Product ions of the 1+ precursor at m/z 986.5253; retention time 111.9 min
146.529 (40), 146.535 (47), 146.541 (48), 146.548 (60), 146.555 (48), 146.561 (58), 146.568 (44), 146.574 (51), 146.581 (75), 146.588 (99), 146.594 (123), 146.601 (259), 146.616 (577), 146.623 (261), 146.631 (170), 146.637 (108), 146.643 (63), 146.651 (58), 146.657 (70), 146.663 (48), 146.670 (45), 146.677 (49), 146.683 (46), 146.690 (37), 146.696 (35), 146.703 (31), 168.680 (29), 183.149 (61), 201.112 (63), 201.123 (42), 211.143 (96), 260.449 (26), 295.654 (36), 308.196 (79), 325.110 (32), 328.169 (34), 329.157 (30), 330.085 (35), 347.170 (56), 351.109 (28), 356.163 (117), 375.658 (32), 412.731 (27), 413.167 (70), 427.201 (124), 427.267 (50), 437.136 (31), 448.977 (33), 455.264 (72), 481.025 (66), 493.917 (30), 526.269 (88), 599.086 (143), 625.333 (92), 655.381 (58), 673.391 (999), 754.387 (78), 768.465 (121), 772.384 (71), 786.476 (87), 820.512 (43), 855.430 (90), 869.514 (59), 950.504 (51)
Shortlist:
- [Gln->pyro-Glu]-QMLAVVETI (90%)
Precursor error: +2.6 ppm
Explained intensity: 11%
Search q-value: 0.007
Organism: Homo sapiens
Assignments:
- b3, 356.163
- b4, 427.201
- b5, 526.269
- b6, 625.333
- b7, 754.387
- b8, 855.430
- a3, 328.169

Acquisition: Taxon: Homo sapiens. Experimental condition: run type: fraction series; strain: SK-N-MC expressing HLA-A*02:01; material: cells; health: Ewing sarcoma; treatment: untreated; extract: HLA class I peptides (bb7.2 immunoprecipitation); fraction: 7. Was there a digestion step? No, the peptides were measured without protease treatment. These spectra were measured on Orbitrap Fusion.